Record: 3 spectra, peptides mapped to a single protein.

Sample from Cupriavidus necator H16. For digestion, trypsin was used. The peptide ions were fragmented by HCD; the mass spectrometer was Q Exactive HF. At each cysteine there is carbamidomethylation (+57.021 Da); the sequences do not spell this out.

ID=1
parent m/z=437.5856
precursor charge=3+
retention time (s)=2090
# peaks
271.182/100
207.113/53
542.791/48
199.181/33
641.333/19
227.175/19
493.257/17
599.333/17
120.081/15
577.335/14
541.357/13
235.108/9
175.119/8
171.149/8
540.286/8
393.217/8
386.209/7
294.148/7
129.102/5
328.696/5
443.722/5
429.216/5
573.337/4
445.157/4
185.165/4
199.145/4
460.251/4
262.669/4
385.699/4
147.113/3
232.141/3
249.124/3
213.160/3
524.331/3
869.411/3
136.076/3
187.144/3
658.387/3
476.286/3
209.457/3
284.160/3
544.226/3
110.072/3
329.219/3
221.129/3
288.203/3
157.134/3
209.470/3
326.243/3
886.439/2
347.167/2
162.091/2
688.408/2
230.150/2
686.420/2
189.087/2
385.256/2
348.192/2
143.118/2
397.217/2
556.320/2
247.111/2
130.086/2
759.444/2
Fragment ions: 175.12: y1, 288.20: y2, 541.36: y4, 271.18: y4++, 328.70: y5++, 386.21: y6++, 886.44: y7, 443.72: y7++, 493.26: y8++, 542.79: y9++, 599.33: y10++, 227.18: b2, 326.24: b3, 524.33: y4-NH3, 262.67: y4-NH3++, 869.41: y7-NH3, 199.18: a2, 171.15: internal VV-CO, 185.17: internal LV-CO, 199.15: internal VV, 213.16: internal LV, 445.16: internal VDDD
Ranked matches:
#1 ILVVDDDPRLR 0.99

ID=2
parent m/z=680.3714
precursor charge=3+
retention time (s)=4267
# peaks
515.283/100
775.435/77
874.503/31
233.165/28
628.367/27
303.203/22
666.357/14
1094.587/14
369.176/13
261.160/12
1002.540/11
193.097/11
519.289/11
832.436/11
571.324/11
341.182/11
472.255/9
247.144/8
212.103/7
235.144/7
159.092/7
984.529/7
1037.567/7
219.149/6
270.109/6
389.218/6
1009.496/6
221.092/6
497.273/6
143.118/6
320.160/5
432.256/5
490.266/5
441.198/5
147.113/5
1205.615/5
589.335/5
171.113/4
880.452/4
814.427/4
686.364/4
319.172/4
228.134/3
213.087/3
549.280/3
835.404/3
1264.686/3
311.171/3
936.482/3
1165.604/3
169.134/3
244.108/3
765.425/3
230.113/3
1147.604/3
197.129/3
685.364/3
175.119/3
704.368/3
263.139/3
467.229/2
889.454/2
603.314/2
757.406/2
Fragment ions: 147.11: y1, 303.20: y3, 515.28: y5, 628.37: y6, 775.44: y7, 874.50: y8, 1037.57: y9, 519.29: y9++, 1094.59: y10, 261.16: b2, 389.22: b3, 490.27: b4, 589.34: b5, 832.44: b7, 1002.54: b9, 1165.60: b10, 497.27: y5-H2O, 472.26: b4-H2O, 571.32: b5-H2O, 757.41: b6-H2O, 814.43: b7-H2O, 984.53: b9-H2O, 1147.60: b10-H2O, 233.17: a2, 143.12: internal GL-CO, 171.11: internal GL, 193.10: internal GY-CO, 212.10: internal QT-H2O, 213.09: internal PD, 219.15: internal VF-CO, 221.09: internal GY, 228.13: internal GLG, 230.11: internal QT, 235.14: internal YV-CO, 244.11: internal WG, 247.14: internal VF, 263.14: internal YV, 270.11: internal PDG, 320.16: internal GYV, 369.18: internal PDGV, 467.23: internal GYVF, 159.09: Imm-W
Ranked matches:
#1 FIQTVWGLGYVFIPDGVK 0.99

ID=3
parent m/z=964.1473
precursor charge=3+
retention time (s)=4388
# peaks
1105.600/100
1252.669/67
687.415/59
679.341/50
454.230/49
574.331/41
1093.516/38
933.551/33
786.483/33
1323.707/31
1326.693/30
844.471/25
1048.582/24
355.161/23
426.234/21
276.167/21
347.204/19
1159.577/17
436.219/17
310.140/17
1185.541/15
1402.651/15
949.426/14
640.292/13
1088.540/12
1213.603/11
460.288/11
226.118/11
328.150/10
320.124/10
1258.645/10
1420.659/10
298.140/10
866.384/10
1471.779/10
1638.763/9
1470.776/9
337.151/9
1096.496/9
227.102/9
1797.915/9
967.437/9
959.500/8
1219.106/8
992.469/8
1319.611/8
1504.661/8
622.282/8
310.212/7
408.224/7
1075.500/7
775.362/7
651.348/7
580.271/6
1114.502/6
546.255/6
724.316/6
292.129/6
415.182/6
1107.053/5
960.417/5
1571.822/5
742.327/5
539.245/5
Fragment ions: 276.17: y2, 347.20: y3, 460.29: y4, 574.33: y5, 687.42: y6, 786.48: y7, 933.55: y8, 1048.58: y9, 1105.60: y10, 1252.67: y11, 1323.71: y12, 1470.78: y13, 1571.82: y14, 1797.92: y16, 1219.11: y23++, 226.12: b3, 355.16: b4, 454.23: b5, 679.34: b8, 992.47: b11, 1093.52: b12, 1319.61: b14, 1420.66: b15, 1638.76: b17, 337.15: b4-H2O, 436.22: b5-H2O, 1075.50: b12-H2O, 1402.65: b15-H2O, 426.23: a5, 651.35: a8, 227.10: internal PE, 298.14: internal PAE, 310.14: internal ETP-H2O, 320.12: internal FGD, 328.15: internal ETP, 415.18: internal PSET, 539.25: internal PGAPSE, 546.26: internal PETFA, 1471.78: y13 iso1
Ranked matches:
#1 GPAEVPGAPSETPETFAFGDFVLNLATR 0.99

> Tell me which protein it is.
Response regulator, OmpR-family (ompR, Q0KBM3).

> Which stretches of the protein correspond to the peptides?
ILVVDDDPRLR (8-18), GPAEVPGAPSETPETFAFGDFVLNLATR (125-152), FIQTVWGLGYVFIPDGVK (223-240).

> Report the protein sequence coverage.
24% (57 of 240 residues).